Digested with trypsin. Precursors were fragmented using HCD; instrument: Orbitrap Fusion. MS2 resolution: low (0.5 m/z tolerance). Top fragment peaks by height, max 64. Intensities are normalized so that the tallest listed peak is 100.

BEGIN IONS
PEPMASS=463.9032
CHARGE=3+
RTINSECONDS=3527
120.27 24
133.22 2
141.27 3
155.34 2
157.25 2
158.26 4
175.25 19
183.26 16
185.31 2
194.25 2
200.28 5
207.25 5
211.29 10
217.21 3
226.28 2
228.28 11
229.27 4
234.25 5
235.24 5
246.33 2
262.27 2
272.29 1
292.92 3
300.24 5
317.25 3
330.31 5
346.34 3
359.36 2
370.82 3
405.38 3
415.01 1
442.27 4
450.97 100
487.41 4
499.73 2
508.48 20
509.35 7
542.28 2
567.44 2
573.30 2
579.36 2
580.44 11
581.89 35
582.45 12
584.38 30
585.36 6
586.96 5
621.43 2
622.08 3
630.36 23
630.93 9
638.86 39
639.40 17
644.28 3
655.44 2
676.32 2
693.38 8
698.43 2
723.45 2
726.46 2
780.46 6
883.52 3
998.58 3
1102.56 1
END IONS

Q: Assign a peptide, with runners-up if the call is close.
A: LNFDC(cam)RPGALAR (confidence 0.99)

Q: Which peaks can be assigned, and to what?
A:
120.27 imm(F)
157.25 y(1)-H2O
158.26 y(1)-NH3
175.25 y(1)
200.28 a(2)
211.29 b(2)-NH3
228.28 b(2)
246.33 y(2)
292.92 y(6)^2+
359.36 y(3)
370.82 y(7)^2+
450.97 y(8)^2+
487.41 y(5)
508.48 y(9)^2+
567.44 y(6)-NH3
581.89 y(10)^2+
584.38 y(6)
585.36 y(6) isotope
638.86 y(11)^2+

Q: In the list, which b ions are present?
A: b2.